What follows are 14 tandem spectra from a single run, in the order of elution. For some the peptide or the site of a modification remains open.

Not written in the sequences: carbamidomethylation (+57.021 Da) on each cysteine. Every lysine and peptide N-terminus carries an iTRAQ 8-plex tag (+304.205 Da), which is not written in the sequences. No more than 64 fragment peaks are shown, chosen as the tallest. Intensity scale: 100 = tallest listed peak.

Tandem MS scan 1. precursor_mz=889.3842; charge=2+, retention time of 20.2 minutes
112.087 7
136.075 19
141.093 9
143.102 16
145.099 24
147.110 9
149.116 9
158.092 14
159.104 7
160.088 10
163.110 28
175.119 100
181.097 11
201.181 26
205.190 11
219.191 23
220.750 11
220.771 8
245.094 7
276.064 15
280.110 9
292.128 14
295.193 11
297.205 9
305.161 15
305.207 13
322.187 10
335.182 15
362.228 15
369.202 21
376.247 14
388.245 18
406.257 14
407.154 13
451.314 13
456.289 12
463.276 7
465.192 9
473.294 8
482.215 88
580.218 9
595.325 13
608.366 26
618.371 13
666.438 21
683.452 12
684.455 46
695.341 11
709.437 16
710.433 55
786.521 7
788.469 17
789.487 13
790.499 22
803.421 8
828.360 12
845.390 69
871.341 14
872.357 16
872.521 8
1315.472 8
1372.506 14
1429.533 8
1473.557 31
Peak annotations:
112.087: imm. R-NH3
158.092: y1-NH3+
175.119: y1+
406.257: b1+
463.276: b2+
1315.472: y10+
1372.506: y11+
Suggested sequence: TGPCTTCECTMR
Reliability: weak, 60%
Alternatives: nothing close

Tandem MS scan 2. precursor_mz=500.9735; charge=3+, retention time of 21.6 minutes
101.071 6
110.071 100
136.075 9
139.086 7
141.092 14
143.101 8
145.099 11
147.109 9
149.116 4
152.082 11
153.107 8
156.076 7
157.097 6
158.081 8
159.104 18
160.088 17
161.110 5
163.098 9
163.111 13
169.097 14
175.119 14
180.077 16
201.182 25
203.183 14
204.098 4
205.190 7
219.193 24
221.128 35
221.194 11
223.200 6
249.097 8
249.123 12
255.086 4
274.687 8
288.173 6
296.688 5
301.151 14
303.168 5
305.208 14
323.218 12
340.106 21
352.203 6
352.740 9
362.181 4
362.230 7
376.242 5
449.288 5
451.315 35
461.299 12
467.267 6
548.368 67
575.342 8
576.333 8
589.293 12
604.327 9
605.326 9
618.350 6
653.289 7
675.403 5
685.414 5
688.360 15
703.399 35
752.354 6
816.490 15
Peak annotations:
101.071: imm. Q
110.071: imm. H
274.687: y2++
305.208: cleaved tag
362.230: b1+
451.315: y1+
461.299: b2+
548.368: y2+
575.342: b3+
675.403: a4+
703.399: b4+
816.490: b5+
Suggested sequence: GVNQIHPK
Reliability: strong, 95%
Alternatives: nothing close
Modifications: only the fixed ones; Bond coverage: 7 of 7

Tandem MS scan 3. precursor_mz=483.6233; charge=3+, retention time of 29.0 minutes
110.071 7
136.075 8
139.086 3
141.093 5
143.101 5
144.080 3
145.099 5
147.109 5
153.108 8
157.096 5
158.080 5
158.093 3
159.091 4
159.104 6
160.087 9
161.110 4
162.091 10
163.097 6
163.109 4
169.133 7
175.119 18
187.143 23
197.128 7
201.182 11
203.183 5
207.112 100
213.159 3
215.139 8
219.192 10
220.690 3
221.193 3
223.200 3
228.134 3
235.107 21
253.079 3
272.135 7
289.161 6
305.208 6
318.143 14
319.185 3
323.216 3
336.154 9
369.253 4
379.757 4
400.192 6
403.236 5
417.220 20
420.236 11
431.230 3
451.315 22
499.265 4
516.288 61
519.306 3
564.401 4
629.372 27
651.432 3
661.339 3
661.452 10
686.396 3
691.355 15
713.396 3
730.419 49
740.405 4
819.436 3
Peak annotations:
379.757: y4++
420.236: b1+
451.315: y1+
519.306: b2+
564.401: y2+
661.452: y3+
691.355: b4+
Suggested sequence: DVDGPPLK
Reliability: strong, 90%
Alternatives: nothing close
Modifications: only the fixed ones; Bond coverage: 6 of 7; From protein: Fucosyltransferase (C7M84_014043, A0A423U9S1)

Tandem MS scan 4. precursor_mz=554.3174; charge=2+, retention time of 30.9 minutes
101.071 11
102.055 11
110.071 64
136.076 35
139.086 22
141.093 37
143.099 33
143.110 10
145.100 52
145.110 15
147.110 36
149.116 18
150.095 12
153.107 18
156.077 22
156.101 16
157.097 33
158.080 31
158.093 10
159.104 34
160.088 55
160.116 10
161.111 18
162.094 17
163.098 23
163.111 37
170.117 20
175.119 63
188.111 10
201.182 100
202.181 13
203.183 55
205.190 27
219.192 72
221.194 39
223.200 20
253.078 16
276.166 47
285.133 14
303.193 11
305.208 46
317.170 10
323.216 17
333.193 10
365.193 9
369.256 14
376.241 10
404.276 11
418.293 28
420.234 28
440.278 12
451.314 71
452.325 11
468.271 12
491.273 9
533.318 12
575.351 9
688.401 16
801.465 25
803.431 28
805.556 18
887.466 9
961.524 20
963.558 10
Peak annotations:
102.055: imm. E
158.093: y1-NH3+
175.119: y1+
420.234: b1+
533.318: b2+
688.401: y6+
Suggested sequence: DLASLER
Reliability: weak, 45%
Alternatives: DLSEALR, very weak, 10%

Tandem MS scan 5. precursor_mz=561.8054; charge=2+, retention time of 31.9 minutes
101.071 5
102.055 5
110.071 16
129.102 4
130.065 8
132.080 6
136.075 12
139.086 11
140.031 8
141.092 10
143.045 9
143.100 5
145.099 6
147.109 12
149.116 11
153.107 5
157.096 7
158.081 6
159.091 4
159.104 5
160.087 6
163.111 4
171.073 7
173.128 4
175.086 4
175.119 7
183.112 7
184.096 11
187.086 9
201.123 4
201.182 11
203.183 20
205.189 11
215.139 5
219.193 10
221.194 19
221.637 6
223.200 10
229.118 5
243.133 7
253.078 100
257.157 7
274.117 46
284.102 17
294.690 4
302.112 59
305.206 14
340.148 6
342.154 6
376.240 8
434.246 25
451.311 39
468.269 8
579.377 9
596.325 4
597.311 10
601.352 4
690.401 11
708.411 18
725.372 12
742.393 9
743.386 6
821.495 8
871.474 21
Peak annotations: no assignments
Suggested sequence: no reliable match

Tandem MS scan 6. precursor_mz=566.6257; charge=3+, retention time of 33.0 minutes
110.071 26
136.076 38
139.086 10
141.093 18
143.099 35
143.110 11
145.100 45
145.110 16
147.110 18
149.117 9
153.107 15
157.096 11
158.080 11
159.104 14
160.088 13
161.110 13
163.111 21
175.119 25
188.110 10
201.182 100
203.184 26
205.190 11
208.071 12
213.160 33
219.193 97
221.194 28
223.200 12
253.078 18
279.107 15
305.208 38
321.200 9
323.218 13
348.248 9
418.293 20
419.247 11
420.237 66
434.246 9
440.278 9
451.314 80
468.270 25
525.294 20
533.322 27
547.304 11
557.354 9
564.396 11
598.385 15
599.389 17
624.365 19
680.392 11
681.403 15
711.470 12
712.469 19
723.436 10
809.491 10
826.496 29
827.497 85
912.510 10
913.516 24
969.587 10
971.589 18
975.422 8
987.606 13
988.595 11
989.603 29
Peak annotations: no assignments
Suggested sequence: unassigned

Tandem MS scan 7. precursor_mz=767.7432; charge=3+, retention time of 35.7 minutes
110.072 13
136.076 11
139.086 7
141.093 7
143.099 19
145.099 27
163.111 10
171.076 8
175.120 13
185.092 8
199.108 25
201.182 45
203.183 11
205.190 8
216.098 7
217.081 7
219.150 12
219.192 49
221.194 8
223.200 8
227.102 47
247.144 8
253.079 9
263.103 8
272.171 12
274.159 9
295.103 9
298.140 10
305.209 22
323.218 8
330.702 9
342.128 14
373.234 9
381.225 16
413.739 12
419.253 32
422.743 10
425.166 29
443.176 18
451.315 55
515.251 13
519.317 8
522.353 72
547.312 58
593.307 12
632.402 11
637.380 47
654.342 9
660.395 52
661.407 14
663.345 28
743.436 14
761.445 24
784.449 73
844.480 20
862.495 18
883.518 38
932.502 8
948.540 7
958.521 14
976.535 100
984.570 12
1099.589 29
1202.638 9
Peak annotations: no assignments
Suggested sequence: no peptide assigned

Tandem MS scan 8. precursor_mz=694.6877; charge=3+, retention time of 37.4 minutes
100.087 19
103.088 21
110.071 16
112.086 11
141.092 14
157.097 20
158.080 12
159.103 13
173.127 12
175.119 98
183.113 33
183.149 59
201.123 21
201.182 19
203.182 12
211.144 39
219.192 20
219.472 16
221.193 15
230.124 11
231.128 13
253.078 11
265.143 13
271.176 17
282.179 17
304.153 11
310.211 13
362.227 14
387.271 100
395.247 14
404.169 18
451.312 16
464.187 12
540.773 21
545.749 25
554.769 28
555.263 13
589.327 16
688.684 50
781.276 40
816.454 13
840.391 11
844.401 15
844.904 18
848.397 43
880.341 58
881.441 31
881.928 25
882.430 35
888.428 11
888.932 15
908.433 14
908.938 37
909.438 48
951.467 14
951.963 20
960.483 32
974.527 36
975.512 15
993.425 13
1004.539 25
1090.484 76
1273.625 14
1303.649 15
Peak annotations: no assignments
Suggested sequence: unidentified

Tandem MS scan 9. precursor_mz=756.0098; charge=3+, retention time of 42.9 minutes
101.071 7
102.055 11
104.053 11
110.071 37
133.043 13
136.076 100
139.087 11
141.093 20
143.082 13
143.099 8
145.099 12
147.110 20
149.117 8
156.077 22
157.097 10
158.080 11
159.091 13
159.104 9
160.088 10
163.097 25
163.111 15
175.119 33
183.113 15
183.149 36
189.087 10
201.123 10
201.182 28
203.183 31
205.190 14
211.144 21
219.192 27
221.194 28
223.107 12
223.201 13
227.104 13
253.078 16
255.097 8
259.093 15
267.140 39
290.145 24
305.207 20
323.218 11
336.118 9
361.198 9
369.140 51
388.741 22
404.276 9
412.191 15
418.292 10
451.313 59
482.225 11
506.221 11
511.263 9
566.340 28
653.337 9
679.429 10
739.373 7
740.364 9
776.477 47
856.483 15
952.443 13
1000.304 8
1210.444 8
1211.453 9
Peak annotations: no assignments
Suggested sequence: no peptide assigned

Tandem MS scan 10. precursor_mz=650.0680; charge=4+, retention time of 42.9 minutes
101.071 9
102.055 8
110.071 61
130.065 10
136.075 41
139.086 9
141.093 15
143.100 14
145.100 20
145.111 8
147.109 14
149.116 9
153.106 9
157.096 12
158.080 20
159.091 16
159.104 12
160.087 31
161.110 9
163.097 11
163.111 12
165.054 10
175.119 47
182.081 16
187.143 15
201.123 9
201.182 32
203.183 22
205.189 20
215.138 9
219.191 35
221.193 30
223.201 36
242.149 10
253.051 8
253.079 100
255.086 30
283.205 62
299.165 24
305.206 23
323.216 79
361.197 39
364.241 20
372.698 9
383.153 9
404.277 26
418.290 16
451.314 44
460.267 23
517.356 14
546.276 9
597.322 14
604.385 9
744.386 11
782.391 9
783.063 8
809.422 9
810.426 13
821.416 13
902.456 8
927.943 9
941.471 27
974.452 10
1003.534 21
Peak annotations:
102.055: imm. E
110.071: imm. H
136.075: imm. Y
159.091: imm. W
175.119: y1+
299.165: y4++
361.197: y2+
372.698: y5++
460.267: y3+
597.322: y4+
744.386: y5+
927.943: y16++
974.452: y7+
Suggested sequence: THAEYAANVGSFADDFHVWR
Reliability: weak, 55%
Alternatives: nothing close

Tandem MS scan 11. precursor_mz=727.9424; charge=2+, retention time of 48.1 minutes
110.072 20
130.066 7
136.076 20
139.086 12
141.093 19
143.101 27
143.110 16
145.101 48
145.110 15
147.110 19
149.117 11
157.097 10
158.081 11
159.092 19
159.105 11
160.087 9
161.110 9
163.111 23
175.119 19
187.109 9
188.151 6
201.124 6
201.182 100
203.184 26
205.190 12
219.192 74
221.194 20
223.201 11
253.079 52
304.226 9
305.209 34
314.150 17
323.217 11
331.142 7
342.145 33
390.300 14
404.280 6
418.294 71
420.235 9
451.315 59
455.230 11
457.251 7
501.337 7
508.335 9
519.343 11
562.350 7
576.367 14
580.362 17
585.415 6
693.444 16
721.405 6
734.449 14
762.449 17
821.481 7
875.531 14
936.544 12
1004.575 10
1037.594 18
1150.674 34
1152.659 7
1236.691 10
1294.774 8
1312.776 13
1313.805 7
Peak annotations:
159.092: imm. W
451.315: y1+
501.337: b2-H2O+
519.343: b2+
562.350: y2-H2O+
576.367: b3+
580.362: y2+
693.444: y3+
734.449: a4+
762.449: b4+
875.531: b5+
936.544: y5+
1004.575: b6+
Suggested sequence: TLGWIEK
Reliability: very weak, 35%
Alternatives: LTGWIEK, very weak, 30%

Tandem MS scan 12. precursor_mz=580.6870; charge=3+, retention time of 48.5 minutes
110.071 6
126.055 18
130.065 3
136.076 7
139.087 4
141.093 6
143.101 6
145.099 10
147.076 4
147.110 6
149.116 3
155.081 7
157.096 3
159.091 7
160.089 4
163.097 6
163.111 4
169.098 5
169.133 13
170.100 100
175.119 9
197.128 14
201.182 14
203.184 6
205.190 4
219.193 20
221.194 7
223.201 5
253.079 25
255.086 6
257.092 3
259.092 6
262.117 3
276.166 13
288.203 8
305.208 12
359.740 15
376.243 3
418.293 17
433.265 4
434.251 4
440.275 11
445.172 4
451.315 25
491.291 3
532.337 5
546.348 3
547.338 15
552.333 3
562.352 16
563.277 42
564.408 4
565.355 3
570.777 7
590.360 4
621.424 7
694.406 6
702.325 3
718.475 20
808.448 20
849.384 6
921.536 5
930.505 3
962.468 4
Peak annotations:
359.740: y4++
418.293: b1+
451.315: y1+
547.338: b2+
564.408: y2+
621.424: y3+
694.406: b3+
718.475: y4+
808.448: b4+
921.536: b5+
Suggested sequence: LEFNLTPGLK
Reliability: very strong, 99%
Alternatives: nothing close
Modifications: only the fixed ones; Bond coverage: 9 of 9; From protein: Choline/carnitine acyltransferase domain-containing protein (C7M84_010262, A0A3R7SR38)

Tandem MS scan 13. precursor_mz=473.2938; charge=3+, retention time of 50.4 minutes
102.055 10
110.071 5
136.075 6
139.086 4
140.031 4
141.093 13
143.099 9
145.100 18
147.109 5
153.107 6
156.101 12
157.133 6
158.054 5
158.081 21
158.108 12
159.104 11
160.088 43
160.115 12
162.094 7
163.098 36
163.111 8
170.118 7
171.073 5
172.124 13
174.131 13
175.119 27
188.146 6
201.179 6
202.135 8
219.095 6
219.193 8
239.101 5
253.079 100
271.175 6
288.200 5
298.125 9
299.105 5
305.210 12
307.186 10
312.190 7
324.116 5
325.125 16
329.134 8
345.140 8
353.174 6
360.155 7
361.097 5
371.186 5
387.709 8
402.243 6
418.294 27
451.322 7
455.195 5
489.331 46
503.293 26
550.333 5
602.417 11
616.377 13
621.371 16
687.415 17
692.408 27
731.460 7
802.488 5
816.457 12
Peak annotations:
102.055: imm. E
175.119: y1+
271.175: y2-NH3+
288.200: y2+
305.210: cleaved tag
402.243: y3+
418.294: b1+
489.331: b2+
503.293: y4+
602.417: b3+
616.377: y5+
687.415: y6+
731.460: b4+
802.488: b5+
816.457: y7+
Suggested sequence: IAIEAITNIR
Reliability: very strong, 99%
Alternatives: nothing close
Modifications: only the fixed ones; Bond coverage: 9 of 9; From protein: ABC-type xenobiotic transporter (C7M84_017121, A0A3R7M1T2)

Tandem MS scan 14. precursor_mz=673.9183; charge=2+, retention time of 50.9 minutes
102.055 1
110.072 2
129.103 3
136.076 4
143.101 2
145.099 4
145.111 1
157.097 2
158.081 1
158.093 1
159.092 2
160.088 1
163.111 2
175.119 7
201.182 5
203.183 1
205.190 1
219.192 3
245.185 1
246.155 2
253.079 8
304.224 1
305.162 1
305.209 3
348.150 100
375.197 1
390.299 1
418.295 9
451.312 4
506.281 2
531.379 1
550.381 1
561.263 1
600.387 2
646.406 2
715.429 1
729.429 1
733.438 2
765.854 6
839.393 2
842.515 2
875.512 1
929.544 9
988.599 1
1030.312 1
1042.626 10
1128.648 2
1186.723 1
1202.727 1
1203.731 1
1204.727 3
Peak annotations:
102.055: imm. E
158.093: y1-NH3+
175.119: y1+
246.155: y2+
390.299: a1+
418.295: b1+
600.387: y5+
729.429: y6+
842.515: y7+
875.512: b5+
929.544: y8+
988.599: b6+
Suggested sequence: ISLEQLIAR
Reliability: very strong, 98%
Alternatives: nothing close
Modifications: only the fixed ones; Bond coverage: 8 of 8; From protein: tRNA-guanosine(34) queuine transglycosylase (C7M84_024917, A0A3R7NAM7)

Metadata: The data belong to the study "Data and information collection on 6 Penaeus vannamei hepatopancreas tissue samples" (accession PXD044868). Material from Penaeus vannamei was analysed. Sample conditions: material: hepatopancreas; treatment: white spot syndrome virus infection; time: 12 h post infection. Peptides were produced with trypsin as the protease. MS used: Q Exactive HF.